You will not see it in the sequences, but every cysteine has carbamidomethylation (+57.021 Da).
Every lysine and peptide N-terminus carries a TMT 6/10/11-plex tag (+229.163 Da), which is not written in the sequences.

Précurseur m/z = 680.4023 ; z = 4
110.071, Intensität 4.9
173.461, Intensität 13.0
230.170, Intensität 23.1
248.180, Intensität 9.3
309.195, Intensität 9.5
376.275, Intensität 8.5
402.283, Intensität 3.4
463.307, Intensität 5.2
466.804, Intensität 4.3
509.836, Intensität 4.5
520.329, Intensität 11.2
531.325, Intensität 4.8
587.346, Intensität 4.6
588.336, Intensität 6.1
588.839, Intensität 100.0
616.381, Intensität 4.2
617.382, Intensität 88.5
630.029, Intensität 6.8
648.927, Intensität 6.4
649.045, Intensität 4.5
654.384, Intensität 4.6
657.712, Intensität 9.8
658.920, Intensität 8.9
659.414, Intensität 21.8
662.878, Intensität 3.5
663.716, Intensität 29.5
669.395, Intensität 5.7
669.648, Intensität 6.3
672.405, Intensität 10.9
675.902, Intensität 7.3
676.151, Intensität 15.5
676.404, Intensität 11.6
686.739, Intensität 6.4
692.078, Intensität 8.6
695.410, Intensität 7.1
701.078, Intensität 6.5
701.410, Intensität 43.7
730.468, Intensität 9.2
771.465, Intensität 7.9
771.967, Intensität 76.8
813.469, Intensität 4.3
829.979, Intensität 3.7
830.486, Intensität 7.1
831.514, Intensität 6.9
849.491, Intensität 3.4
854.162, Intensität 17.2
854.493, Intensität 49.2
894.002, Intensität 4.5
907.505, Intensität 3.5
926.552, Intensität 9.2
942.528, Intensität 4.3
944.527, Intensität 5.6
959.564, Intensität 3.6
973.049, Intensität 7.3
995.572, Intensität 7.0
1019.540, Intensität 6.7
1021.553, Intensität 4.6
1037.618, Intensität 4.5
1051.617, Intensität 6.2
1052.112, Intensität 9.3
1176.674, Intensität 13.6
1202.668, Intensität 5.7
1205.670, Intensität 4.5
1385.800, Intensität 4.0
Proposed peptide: MKLTEDPEKQTLPGSK
How sure: 99%
Elemental formula: C109[13C]16H212N24[15N]4O35S | Intensity explained: 64% | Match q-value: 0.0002 | Protein: Nicotinate phosphoribosyltransferase (NAPRT, Q6XQN6) | Location: 406-421 | Species: Homo sapiens | Precursor neutral mass: 2717.580 Da
Fragment matches: 230.170: tag ion, 309.195: y4++, 376.275: y1, 463.307: y2, 466.804: b4++, 520.329: y3, 531.325: b5++, 587.346: b9+++, 588.839: b6++, 617.382: y4, 630.029: b10+++, 658.920: y8++, 663.716: b11+++, 675.902: precursor-H2O++++, 676.151: precursor-NH3++++, 676.404: precursor-NH3++++ 13C, 701.410: b12+++, 730.468: y5, 771.967: y10++, 813.469: PEKQT internal, 831.514: y6, 894.002: y12++, 926.552: PEKQTL internal, 959.564: y7, 1051.617: b12++, 1052.112: b12++ 13C, 1176.674: b6

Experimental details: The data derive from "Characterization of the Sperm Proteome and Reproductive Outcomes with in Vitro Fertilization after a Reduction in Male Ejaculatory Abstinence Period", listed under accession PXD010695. The sample was sourced from Homo sapiens. The study asks why semen from a short ejaculatory abstinence gives better sperm quality and IVF outcomes. Normal men gave a semen sample after 3–7 days of abstinence and a second one after 1–3 hours, and sperm proteomes and protein lysine modifications were compared between the two abstinence periods. Conditions of this sample: material: sperm from semen; clinical group: normal. The protease here was trypsin. Instrument: Orbitrap Fusion (fragmentation by HCD).